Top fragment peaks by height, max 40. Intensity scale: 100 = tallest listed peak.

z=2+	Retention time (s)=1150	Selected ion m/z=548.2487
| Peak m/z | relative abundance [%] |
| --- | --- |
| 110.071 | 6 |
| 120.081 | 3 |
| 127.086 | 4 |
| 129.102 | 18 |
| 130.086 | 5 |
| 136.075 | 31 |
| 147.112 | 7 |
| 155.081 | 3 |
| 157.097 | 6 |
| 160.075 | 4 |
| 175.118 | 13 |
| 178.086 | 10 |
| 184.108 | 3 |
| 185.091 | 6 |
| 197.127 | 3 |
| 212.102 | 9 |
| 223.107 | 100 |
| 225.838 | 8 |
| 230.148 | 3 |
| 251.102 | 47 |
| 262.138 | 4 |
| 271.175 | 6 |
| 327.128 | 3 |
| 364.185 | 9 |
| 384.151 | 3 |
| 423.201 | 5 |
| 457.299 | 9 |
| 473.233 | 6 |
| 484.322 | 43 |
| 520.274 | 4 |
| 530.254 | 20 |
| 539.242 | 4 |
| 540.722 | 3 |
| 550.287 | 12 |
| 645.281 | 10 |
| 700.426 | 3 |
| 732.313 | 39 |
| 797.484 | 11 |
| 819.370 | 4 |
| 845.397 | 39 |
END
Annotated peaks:
| m/z | ion |
|---|---|
| 223.107 | a2 |
| 251.102 | b2 |
| 732.313 | y7 |
| 845.397 | y8 |
| 136.075 | imm. Y |
| 530.254 | y5 |
| 129.102 | y1-H2O |
| 645.281 | y6 |
| 212.102 | PN internal |
| 364.185 | b3 |
| 147.112 | y1 |
| 473.233 | y4 |
| 423.201 | y8++ |
| 130.086 | y1-NH3 |
| 262.138 | y2 |
| 539.242 | parent-H2O++ |
| 127.086 | GP-CO internal |
| 155.081 | GP internal |
| 184.108 | PN-CO internal |
| 384.151 | DGPN internal |
| 327.128 | PND internal |
Hits:
- SYLSDGPNDK (confidence 0.99)
Theoretical neutral mass: 1094.4880 Da
Precursor error: -4.7 ppm
Intensity explained: 70%
Measured neutral mass: 1094.483 Da
Specificity: one end was not made by the enzyme
Order not shown by the fragments: S1-Y2, P7-N8

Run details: Taxonomy: Homo sapiens. Recorded for this sample: strain: Expi293F; material: purified recombinant PBAF complex bound to acetylated nucleosome; treatment: DSS cross-linking with ADP-BeF3. Enzyme: trypsin. Peptides were fragmented with HCD and the spectra were recorded on Q Exactive.